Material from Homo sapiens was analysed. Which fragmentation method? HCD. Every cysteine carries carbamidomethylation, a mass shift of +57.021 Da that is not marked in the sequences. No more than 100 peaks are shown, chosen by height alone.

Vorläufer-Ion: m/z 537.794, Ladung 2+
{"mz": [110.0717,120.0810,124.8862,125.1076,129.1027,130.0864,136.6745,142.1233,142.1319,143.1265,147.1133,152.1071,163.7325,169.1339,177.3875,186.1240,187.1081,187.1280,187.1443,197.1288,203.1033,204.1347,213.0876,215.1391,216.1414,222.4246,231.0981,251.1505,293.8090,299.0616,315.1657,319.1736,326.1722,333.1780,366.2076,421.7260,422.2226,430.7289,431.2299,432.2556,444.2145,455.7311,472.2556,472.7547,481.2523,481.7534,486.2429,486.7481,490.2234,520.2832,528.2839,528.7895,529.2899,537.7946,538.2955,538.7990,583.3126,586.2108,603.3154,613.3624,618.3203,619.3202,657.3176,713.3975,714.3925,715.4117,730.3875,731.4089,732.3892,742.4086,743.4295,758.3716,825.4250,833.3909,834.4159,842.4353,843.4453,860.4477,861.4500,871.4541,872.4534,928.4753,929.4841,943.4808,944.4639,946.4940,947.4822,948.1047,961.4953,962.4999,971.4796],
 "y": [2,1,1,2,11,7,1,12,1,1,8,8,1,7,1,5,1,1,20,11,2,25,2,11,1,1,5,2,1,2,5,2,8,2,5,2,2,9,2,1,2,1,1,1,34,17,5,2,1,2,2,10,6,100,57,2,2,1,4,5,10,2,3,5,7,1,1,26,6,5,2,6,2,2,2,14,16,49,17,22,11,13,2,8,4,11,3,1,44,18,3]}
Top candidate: LTELREEGK
ID confidence: 99%
Other possibilities: none close
Modified residues: none | Calculated monoisotopic mass: 1073.5717 Da | Explained intensity: 82% | Backbone bonds with an ion: 8 of 8 | Protein: E3 ubiquitin-protein ligase TRIM69 (TRIM69, Q86WT6) | Species: Homo sapiens | Stretches of unproven order: none
Peak labels: 537.7946 (precursor²⁺), 538.2955 (precursor²⁺ iso1), 860.4477 (y7), 961.4953 (y8), 481.2523 (y8²⁺), 731.4089 (y6), 204.1347 (y2), 871.4541 (b7), 187.1443 (a2), 962.4999 (y8 iso1), 481.7534 (y8²⁺ iso1), 861.4500 (y7 iso1), 842.4353 (y7-H2O), 928.4753 (b8), 197.1288 (b2-H2O), 215.1391 (b2), 872.4534 (b7 iso1), 129.1027 (y1-H2O), 618.3203 (y5), 528.7895 (precursor-H2O²⁺), 430.7289 (y7²⁺), 147.1133 (y1), 943.4808 (y8-H2O), 326.1722 (b3-H2O), 130.0864 (y1-NH3), 529.2899 (precursor-H2O²⁺ iso1), 613.3624 (b5), 742.4086 (b6), 186.1240 (y2-H2O), 713.3975 (y6-H2O), 231.0981 (int. TE), 366.2076 (y6²⁺), 315.1657 (y3-H2O), 944.4639 (y8-NH3), 929.4841 (b8 iso1), 333.1780 (y3), 619.3202 (y5 iso1), 203.1033 (int. TE-CO), 444.2145 (y4-H2O), 431.2299 (y7²⁺ iso1), 538.7990 (precursor²⁺ iso2), 421.7260 (y7-H2O²⁺), 213.0876 (int. TE-H2O), 187.1280 (y2-H2O iso1), 187.1081 (y2-NH3), 455.7311 (b8-H2O²⁺), 216.1414 (b2 iso1)